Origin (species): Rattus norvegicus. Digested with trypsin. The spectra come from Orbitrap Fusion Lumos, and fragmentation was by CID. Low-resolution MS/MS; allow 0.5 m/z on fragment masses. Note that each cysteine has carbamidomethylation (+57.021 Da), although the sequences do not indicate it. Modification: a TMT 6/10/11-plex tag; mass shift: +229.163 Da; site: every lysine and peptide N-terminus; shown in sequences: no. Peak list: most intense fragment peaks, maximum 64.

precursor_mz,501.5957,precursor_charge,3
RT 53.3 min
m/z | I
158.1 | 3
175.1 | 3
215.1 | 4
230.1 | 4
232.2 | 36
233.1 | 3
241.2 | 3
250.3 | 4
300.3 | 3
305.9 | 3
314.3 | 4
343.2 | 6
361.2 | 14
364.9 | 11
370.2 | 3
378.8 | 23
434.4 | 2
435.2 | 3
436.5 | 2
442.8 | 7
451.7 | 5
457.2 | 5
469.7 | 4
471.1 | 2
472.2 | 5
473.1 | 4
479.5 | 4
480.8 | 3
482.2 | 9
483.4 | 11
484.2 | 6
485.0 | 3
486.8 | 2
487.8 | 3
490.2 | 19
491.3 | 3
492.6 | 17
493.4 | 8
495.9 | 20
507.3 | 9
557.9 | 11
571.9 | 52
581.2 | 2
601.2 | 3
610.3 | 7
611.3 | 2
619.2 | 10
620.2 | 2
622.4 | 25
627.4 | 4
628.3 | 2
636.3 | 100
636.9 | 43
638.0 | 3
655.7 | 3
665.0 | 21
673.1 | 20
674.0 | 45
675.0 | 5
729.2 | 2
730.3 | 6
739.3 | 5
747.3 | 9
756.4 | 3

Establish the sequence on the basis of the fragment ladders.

At charge 3+, a precursor m/z of 501.5957 gives a neutral mass of 1501.765 Da.

Starting from water plus a proton (19.018), the y series reads from the C-terminus:
y1 175.1: +156.1 = R
y2 232.2: +57.1 = G
y3 361.2: +129.0 = E
y4 490.2: +129.0 = E
y5 619.2: +129.0 = E
y6 747.3: +128.1 = Q
The gap from the last y ion to the whole peptide (MH+) is 755.5, which corresponds to residues not identified by this step

b series, N-terminal end first, starting from the mass of a proton (1.007):
b1 343.2: +342.2 = L/I with the terminal +229.16
b(n) 756.4: +413.2 = residues not identified by this step

These singly charged ions give only part of the sequence: L<413.2>QEEEGR. L is written for L/I.

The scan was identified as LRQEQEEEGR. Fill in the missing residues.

RQE weighs 413.202, for the gap of 413.2.
The peptide's calculated mass is 1501.769 Da.

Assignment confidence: 0.99
Assignments:
175.1: y1
232.2: y2
361.2: y3
490.2: y4
619.2: y5
747.3: y6
343.2: b1
756.4: b4
378.8: b4^2+
442.8: b5^2+
507.3: b6^2+
571.9: b7^2+
636.3: b8^2+
665.0: b9^2+
472.2: y4-H2O
610.3: b3-NH3
739.3: b4-NH3
495.9: parent-H2O^3+
491.3: y4 M+1
611.3: b3-NH3 M+1
620.2: y5 M+1